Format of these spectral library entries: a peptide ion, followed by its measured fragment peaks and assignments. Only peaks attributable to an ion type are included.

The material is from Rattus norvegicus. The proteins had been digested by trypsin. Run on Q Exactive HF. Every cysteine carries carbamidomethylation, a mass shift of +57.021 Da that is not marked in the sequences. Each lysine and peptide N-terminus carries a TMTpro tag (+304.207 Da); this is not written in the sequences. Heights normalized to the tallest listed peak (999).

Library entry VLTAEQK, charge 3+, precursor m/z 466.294
145.097 ; intensité 80 <TA-CO internal>
155.082 ; intensité 31 <TA-H2O internal>
173.092 ; intensité 132 <TA internal>
201.087 ; intensité 99 <AE internal>
226.164 ; intensité 53 <y1++>
305.214 ; intensité 287 <whole tag>
346.201 ; intensité 20 <y3-NH3++>
376.288 ; intensité 208 <a1>
404.283 ; intensité 999 <b1>
451.320 ; intensité 972 <y1>
489.372 ; intensité 42 <a2>
517.367 ; intensité 666 <b2>
562.352 ; intensité 531 <y2-NH3>
579.379 ; intensité 333 <y2>
590.420 ; intensité 55 <a3>
600.404 ; intensité 801 <b3-H2O>
618.414 ; intensité 657 <b3>
661.457 ; intensité 54 <a4>
671.442 ; intensité 166 <b4-H2O>
689.452 ; intensité 347 <b4>
690.408 ; intensité 111 <y3-H2O>
708.421 ; intensité 99 <y3>
779.459 ; intensité 41 <y4>
790.499 ; intensité 29 <a5>
818.494 ; intensité 102 <b5>
Match confidence: 0.99